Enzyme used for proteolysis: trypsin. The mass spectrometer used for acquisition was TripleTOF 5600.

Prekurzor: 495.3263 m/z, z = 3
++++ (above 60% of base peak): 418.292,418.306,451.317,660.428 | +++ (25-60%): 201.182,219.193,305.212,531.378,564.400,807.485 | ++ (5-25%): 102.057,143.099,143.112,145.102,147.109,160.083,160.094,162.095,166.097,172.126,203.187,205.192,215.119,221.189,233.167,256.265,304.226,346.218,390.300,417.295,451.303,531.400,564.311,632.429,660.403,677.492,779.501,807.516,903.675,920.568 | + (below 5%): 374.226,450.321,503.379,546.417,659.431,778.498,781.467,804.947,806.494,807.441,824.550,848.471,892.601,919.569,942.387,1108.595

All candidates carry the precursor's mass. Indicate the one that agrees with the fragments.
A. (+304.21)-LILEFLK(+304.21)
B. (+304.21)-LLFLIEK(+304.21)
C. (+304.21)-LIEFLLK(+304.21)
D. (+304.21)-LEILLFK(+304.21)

C, (+304.21)-LIEFLLK(+304.21).

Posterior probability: 0.99
Peak identities: 451.317: y1+; 564.400: y2+; 677.492: y3+; 824.550: y4+; 418.292: b1+; 531.378: b2+; 660.428: b3+; 807.485: b4+; 920.568: b5+; 807.516: y4-NH3+; 390.300: a1+; 503.379: a2+; 632.429: a3+; 305.212: tag ion